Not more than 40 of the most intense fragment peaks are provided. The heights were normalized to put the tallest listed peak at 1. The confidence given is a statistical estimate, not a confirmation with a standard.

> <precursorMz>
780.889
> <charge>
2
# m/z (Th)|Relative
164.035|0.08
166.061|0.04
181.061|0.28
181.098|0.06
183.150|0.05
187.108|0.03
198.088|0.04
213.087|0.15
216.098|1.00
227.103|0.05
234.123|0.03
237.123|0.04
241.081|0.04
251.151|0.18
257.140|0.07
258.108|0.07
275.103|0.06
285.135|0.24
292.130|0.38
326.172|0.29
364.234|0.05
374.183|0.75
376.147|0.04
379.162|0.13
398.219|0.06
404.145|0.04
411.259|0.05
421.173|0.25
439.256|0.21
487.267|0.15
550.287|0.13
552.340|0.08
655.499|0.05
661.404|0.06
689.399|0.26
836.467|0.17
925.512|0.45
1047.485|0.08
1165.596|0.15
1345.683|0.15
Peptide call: SQYQEPDIIIHFA, 99%
PTMs: none | Formula: C72H105N17O22 | Explained intensity: 80% | Bonds covered: 6 of 12 | Source protein: Matrix metalloproteinase-25 (Mmp25, Q3U435)
Annotation:
mz,ion
198.09,b2-H2O+
213.09,int(PD)
216.10,b2+
227.10,int(EP)
237.12,y2+
251.15,int(IH)
257.14,int(HF-CO)
258.11,int(QE)
285.14,int(HF)
292.13,int(QY)
326.17,int(PDI)
364.23,int(IIH)
374.18,y3+
379.16,b3+
398.22,int(IHF)
421.17,int(YQE)
439.26,int(PDII)
487.27,y4+
552.34,int(PDIII)
689.40,int(PDIIIH)
925.51,y8+
1165.60,y10-NH3+
1345.68,y11+

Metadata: Was there a digestion step? No, the peptides were measured without protease treatment. Instrument | Q Exactive.